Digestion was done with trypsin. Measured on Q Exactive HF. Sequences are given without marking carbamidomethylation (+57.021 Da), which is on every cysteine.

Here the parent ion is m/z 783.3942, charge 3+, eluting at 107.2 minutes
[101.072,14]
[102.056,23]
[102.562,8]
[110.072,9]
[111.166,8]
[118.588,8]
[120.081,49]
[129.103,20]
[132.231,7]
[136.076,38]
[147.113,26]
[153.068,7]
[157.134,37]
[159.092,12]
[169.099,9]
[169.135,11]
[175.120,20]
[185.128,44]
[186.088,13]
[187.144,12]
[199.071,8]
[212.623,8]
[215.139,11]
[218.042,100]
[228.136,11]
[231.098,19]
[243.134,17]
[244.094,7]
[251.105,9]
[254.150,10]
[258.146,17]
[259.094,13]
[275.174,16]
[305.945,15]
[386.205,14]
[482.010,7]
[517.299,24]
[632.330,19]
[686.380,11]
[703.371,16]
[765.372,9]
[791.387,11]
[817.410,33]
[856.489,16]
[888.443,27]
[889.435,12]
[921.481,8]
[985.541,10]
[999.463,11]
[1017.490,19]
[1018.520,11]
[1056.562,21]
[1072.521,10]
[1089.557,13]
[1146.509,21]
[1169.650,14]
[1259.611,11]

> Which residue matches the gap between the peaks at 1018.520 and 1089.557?
Between the peaks lies a gap of 71.037, matching alanine (A), for which the residue mass is 71.037.

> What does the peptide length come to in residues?
21 residues.

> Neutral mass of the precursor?
The expression (m/z − 1.00728) × 3 evaluates to 2347.161 Da.

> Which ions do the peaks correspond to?
101.072: imm. Q | 102.056: imm. E | 129.103: y1-H2O | 136.076: imm. Y | 147.113: y1 | 157.134: a2 | 185.128: b2 | 186.088: AN internal | 215.139: LE-CO internal | 228.136: VQ internal | 231.098: EE-CO internal | 243.134: LE internal | 244.094: EN internal | 251.105: SY internal | 254.150: b3-H2O | 258.146: y2-NH3 | 259.094: EE internal | 275.174: y2 | 386.205: y3-H2O | 517.299: y4 | 632.330: y5 | 703.371: y6 | 791.387: b7 | 817.410: y7 | 888.443: y8 | 999.463: y9-H2O | 1017.490: y9 | 1018.520: b9 | 1072.521: b10-NH3 | 1089.557: b10 | 1146.509: y10 | 1259.611: y11

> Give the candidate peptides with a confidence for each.
1) LASYLENVQALEEANADLEQK	almost certain

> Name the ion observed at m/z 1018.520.
Ion b9 is the peak at m/z 1018.520: the first 9 residues (LASYLENVQ), charge 1+.

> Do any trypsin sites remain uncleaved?
No site was missed.

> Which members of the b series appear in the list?
b2, b7, b9 and b10.

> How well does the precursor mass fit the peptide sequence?
The theoretical value, m/z 783.3921, yields a relative error of +2.7 ppm.